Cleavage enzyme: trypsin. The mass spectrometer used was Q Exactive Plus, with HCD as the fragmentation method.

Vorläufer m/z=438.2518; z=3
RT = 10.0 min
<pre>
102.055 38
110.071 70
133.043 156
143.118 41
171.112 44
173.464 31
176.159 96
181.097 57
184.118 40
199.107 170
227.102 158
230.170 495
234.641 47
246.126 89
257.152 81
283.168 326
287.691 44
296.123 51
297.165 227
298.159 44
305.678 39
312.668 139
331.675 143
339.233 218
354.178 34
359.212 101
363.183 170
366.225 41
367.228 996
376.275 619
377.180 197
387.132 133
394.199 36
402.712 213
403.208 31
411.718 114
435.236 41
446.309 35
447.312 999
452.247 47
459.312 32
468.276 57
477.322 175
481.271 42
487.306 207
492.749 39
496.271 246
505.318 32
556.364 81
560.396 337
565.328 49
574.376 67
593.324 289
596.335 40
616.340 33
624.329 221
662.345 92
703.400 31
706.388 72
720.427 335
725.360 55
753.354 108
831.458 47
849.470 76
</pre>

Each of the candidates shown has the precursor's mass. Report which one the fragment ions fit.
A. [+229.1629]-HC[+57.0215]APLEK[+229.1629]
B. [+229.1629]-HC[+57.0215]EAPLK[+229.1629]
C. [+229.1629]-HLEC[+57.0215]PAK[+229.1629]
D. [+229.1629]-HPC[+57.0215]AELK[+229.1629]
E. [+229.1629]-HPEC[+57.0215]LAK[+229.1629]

[+229.1629]-HPEC[+57.0215]LAK[+229.1629], listed as E.

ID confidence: 0.99
Annotated peaks: y1 (376.28); y2 (447.31); y3 (560.40); y4 (720.43); y5 (849.47); b1 (367.23); b1^2 (184.12); b3 (593.32); b3^2 (297.17); b4 (753.35); b4^2 (377.18); y4-17 (703.40); y5-18 (831.46); a1 (339.23); a3 (565.33); a4 (725.36); PE-28 internal (199.11); PE internal (227.10); PEC[+57.0215] internal (387.13); imm. E (102.06); imm. H (110.07); imm. C(cam) (133.04); tag ion (230.17)